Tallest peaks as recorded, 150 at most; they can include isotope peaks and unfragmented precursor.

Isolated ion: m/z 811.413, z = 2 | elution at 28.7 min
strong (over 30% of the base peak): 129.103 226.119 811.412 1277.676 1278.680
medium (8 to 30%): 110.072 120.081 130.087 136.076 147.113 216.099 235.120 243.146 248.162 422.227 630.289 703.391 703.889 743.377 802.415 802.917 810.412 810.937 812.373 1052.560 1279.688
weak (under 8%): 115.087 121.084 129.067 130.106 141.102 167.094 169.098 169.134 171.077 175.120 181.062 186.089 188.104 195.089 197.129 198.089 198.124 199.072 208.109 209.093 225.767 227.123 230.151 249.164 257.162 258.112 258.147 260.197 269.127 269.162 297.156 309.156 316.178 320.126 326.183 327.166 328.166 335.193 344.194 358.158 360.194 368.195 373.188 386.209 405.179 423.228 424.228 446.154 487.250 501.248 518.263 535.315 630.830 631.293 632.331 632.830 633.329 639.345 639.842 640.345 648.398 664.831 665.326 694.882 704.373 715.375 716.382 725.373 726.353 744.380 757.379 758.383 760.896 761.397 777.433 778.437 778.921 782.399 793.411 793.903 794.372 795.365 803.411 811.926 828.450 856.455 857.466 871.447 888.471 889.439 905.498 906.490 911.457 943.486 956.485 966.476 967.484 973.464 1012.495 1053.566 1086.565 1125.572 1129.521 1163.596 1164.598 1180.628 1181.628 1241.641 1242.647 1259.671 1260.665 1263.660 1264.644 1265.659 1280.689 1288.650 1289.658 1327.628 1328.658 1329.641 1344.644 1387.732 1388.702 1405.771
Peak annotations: 147.113 is y1 +K, 260.197 is y2 +I, 725.373 is y6, 782.399 is y7 +G, 911.457 is y8 +E, 1012.495 is y9 +T, 1125.572 is y10 +I, 1288.650 is y11 +Y, 1387.732 is y12 +V, 235.120 is b2 +HP, 129.103 is y1-H2O, 130.087 is y1-NH3, 316.178 is b3-H2O, 966.476 is b9-H2O, 1129.521 is b10-H2O, 1344.644 is b12-H2O, 802.415 is parent-H2O++, 811.412 is parent++, 110.072 is H immonium, 136.076 is Y immonium, 130.106 is y1-H2O isotope, 802.917 is parent-H2O++ isotope, 803.411 is parent-H2O++ 2nd isotope, 967.484 is b9-H2O isotope, 1289.658 is y11 isotope
Possible sequences: {"HPVYITEGSYTNIK": "fairly confident"}
Molecular formula: C74H112N18O23

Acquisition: The sample was obtained from Triticum aestivum. GFP-tagged wheat proteins TaRACK1B, TaSGT1 and TaHSP90 were transiently expressed in wheat protoplasts and immunoprecipitated to identify their co-purifying interacting proteins by LC-MS/MS. Each run holds the pull-down of one bait protein. Sample details: material: protoplasts; genotype: transient expression of TaSGT1-GFP; treatment: bait TaSGT1-GFP; time: 16 h after transfection; extract: immunoprecipitation eluate. Digestion of the proteins employed trypsin. Acquired with HCD fragmentation.